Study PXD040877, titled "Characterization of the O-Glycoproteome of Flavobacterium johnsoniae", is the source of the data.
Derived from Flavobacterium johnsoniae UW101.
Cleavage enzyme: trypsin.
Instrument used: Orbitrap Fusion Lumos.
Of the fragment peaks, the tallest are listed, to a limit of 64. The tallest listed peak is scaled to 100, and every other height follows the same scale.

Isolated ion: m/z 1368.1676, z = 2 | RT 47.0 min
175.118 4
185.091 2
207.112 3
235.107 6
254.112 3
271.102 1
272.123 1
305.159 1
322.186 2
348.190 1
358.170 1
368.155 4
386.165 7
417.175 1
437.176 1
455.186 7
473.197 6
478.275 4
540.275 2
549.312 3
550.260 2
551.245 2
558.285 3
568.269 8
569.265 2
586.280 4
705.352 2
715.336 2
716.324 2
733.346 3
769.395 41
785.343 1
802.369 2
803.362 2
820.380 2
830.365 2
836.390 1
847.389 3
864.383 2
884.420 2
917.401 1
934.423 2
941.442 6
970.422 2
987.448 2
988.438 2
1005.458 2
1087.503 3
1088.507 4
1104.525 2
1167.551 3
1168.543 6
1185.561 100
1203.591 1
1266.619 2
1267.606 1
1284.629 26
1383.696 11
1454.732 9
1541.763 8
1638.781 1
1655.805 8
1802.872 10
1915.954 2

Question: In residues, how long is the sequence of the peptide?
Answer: Peptide length = 26 residues.

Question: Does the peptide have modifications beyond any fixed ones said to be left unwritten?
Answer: No modifications to list.

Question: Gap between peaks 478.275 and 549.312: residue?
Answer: The gap equals 71.037 and corresponds to alanine (A), which has a residue mass of 71.037.

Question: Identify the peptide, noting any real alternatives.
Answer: YAIPSSNSIFNSAVVPFGDGYAGVFR
Conf.: very high, 99%
Competing matches: none close

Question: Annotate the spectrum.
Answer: y1 = 175.118 | y2 = 322.186 | y4 = 478.275 | y5 = 549.312 | y7 = 769.395 | y8 = 884.420 | y9 = 941.442 | y10 = 1088.507 | y11 = 1185.561 | y12 = 1284.629 | y13 = 1383.696 | y14 = 1454.732 | y15 = 1541.763 | y16 = 1655.805 | y17 = 1802.872 | y18 = 1915.954 | b2 = 235.107 | b3 = 348.190 | b7 = 733.346 | b8 = 820.380 | y2-NH3 = 305.159 | y11-H2O = 1167.551 | y11-NH3 = 1168.543 | y12-H2O = 1266.619 | y12-NH3 = 1267.606 | y16-NH3 = 1638.781 | b7-H2O = 715.336 | b7-NH3 = 716.324 | b8-H2O = 802.369 | a2 = 207.112 | a7 = 705.352 | int. PS = 185.091 | int. PSS-H2O = 254.112 | int. PSS = 272.123 | int. PSSN = 386.165 | int. PFGD = 417.175 | int. PSSNS = 473.197 | int. PSSNSI = 586.280

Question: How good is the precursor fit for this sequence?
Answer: The calculated m/z comes out at 1368.1768, for an error of -6.7 ppm.

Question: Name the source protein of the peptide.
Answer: Glycosidase (Fjoh_2034, A5FI99), residues 29 to 54.

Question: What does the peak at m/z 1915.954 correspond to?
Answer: At m/z 1915.954: y18, corresponding to the last 18 residues (IFNSAVVPFGDGYAGVFR), charge 1+.